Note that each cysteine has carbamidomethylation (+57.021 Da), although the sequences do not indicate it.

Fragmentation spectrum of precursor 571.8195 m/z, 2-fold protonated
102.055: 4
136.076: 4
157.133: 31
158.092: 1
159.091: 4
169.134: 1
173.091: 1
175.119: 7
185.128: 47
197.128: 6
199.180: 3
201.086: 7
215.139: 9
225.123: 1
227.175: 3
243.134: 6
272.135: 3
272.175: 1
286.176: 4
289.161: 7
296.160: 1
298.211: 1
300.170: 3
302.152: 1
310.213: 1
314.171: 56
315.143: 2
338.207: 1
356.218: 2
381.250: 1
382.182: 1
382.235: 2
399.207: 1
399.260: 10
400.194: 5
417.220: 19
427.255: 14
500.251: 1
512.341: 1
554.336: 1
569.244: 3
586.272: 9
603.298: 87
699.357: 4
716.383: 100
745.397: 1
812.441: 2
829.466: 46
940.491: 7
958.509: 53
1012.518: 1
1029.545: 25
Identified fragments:
y1 +R 175.119
y2 +N 289.161
y3 +Q 417.220
y4 +W 603.298
y4(2+) 302.152
y5 +I 716.383
y6 +I 829.466
y7 +E 958.509
y8 +A 1029.545
b2 +LA 185.128
b3 +E 314.171
b4 +I 427.255
y1-17 158.092
y2-17 272.135
y3-18 399.207
y3-17 400.194
y4-17 586.272
y5-17 699.357
y6-17 812.441
y7-18 940.491
y8-17 1012.518
b3-18 296.160
a2 157.133
a3 286.176
a4 399.260
internal AE-28 173.091
internal II-28 199.180
internal AE 201.086
internal EI-28 215.139
internal EI-18 225.123
internal II 227.175
internal EI 243.134
internal IW-28 272.175
internal IW 300.170
internal WQ 315.143
internal EII-18 338.207
internal EII 356.218
E immonium 102.055
W immonium 159.091
Top hit: LAEIIWQNR
Match confidence: 99%
Mods: none
Calculated monoisotopic mass: 1141.6244 Da
Error: +0.0 ppm
Share of listed intensity explained: 96%
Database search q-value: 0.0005
Observed mass: 1141.624 Da
Stretches of unproven order: none

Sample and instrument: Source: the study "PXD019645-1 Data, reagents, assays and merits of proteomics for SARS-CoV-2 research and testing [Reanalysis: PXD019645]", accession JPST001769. Proteins were digested with trypsin. Source instrument: Orbitrap Fusion Lumos.